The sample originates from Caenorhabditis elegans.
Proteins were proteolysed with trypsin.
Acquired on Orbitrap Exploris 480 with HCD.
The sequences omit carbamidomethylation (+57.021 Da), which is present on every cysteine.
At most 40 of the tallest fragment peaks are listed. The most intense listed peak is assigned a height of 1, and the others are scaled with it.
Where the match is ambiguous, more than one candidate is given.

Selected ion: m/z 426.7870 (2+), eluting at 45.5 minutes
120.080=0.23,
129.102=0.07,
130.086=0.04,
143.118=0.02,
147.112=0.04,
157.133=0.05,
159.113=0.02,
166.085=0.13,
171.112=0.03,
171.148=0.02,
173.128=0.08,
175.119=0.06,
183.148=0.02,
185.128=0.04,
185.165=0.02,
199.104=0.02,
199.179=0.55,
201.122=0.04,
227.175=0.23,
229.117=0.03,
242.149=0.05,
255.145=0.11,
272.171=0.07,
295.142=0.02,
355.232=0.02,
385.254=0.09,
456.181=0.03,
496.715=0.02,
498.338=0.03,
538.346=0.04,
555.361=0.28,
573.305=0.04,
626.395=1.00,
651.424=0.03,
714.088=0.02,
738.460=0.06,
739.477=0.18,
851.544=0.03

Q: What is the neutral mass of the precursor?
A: By the relation M = (m/z − 1.00728) × 2, M is 851.559 Da.

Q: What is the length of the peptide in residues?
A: Residues: 8.

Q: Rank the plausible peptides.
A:
1. LLAGLLPR, probability 99%

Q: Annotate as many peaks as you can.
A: 175.12 -> y1, 272.17 -> y2, 385.25 -> y3, 498.34 -> y4, 555.36 -> y5, 626.40 -> y6, 739.48 -> y7, 227.18 -> b2, 355.23 -> b4, 255.15 -> y2-NH3, 199.18 -> a2, 143.12 -> internal-GL-CO, 157.13 -> internal-LA-CO, 171.11 -> internal-GL, 185.13 -> internal-LA, 242.15 -> internal-LAG

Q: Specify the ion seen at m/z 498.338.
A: The ion at m/z 498.338 is y4, corresponding to the last 4 residues (LLPR), charge 1+.